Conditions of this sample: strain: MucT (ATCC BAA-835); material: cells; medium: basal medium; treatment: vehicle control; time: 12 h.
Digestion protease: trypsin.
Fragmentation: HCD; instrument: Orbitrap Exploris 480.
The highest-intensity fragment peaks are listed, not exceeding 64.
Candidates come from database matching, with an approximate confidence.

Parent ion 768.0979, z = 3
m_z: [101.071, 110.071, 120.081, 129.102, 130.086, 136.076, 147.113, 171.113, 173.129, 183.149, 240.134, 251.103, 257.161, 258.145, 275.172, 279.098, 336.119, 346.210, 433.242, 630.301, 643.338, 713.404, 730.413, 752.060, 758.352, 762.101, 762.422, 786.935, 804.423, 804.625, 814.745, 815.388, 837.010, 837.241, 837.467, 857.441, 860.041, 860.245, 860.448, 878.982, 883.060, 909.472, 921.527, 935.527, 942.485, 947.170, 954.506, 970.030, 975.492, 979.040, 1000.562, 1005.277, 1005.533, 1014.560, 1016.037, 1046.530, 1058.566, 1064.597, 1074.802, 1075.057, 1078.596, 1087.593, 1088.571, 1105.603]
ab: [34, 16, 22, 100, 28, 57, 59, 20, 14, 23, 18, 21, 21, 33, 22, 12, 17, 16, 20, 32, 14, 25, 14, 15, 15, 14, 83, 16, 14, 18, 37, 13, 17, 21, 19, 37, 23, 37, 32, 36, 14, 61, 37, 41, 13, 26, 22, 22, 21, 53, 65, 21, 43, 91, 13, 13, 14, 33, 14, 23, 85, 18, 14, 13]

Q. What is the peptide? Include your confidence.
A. MNRLDQLATLLRFPSISAQK
Reliability: 99%
Also possible: -

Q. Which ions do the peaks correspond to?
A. 147.11: y1, 275.17: y2, 346.21: y3, 433.24: y4, 730.41: y7, 258.15: b4++, 630.30: b5, 942.49: b8, 713.40: b12++, 786.94: b13++, 878.98: b15++, 935.53: b16++, 979.04: b17++, 1014.56: b18++, 1078.60: b19++, 129.10: y1-H2O, 130.09: y1-NH3, 257.16: y2-H2O, 860.45: y8-NH3, 970.03: b17-H2O++, 762.10: precursor-H2O+++, 762.42: precursor-NH3+++, 101.07: imm Q, 120.08: imm F